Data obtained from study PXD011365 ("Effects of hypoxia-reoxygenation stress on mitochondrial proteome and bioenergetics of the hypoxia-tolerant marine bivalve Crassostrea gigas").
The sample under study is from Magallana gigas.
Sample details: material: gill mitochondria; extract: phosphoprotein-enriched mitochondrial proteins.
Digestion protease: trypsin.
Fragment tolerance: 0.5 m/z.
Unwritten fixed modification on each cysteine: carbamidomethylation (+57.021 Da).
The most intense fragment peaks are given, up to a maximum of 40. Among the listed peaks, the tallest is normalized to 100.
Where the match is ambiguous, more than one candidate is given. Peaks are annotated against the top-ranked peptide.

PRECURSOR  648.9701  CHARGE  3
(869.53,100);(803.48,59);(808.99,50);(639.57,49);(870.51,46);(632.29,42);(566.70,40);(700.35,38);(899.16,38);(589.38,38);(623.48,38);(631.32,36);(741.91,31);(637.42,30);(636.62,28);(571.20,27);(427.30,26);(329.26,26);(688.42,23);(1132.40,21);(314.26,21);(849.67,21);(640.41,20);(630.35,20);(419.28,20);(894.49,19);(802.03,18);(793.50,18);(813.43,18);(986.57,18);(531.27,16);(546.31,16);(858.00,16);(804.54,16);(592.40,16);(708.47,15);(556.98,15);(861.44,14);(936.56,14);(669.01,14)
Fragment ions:
329.26,y3
571.20,y5
700.35,y6
813.43,y7
803.48,y14(2+)
531.27,b9(2+)
1132.40,b10
566.70,b10(2+)
623.48,b11(2+)
808.99,b14(2+)
419.28,b4-H2O
Peptide matches:
* EPIPDFMCAAIENQPGR (fairly high, 90%)
Modified residues: only the fixed ones | Explained intensity: 31% | Bonds covered: 6 of 16 | Precursor neutral mass: 1943.888 Da